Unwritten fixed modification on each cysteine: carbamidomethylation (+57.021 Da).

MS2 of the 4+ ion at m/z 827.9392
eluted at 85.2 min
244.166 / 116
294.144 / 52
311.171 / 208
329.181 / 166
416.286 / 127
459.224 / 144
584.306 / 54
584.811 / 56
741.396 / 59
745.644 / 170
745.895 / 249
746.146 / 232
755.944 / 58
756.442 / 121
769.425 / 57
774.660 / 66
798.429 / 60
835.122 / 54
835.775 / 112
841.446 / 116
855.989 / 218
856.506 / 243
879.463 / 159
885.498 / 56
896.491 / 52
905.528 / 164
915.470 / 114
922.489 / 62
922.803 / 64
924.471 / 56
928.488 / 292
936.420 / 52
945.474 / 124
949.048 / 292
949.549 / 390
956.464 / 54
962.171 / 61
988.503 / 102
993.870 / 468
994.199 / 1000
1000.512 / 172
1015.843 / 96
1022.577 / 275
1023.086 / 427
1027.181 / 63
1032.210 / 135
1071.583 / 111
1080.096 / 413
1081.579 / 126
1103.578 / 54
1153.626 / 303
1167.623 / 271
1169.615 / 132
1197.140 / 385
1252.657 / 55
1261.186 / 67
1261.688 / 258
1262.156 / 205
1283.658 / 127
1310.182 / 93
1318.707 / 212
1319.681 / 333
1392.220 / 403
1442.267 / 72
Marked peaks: 311.171 b3-H2O | 329.181 b3 | 416.286 y4 | 459.224 internal-PVFD | 745.644 y26⁴⁺ | 745.895 y26⁴⁺ 13C | 746.146 y26⁴⁺ 13C2 | 755.944 y13²⁺ | 756.442 y13²⁺ 13C | 769.425 y20³⁺ | 798.429 y21³⁺ | 855.989 y15²⁺ | 879.463 y23³⁺ | 905.528 y16²⁺ | 915.470 b8 | 928.488 y24³⁺ | 949.048 y17²⁺ | 949.549 y17²⁺ 13C | 993.870 y26³⁺ | 994.199 y26³⁺ 13C | 1022.577 y18²⁺ | 1023.086 y18²⁺ 13C | 1071.583 y19-NH3²⁺ | 1080.096 y19²⁺ | 1153.626 y20²⁺ | 1197.140 y21²⁺ | 1252.657 y22-NH3²⁺ | 1261.186 y22²⁺ | 1261.688 y22²⁺ 13C | 1310.182 y23-NH3²⁺ | 1318.707 y23²⁺ | 1392.220 y24²⁺
First choice: TLNPVFDQSFDFSVSLPEVQRRTLDVAVK selected as M+1
Confidence: 0.90
Calculated mass: 3306.7248 Da
Matched intensity: 69%
Source protein: Extended synaptotagmin-2 (ESYT2, A0FGR8)

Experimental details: In terms of species, the sample is from Homo sapiens. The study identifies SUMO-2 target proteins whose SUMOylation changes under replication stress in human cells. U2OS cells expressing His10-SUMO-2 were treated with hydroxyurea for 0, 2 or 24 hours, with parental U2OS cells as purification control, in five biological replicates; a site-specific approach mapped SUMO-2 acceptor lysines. The proteins were cleaved with trypsin. Fragmentation | HCD.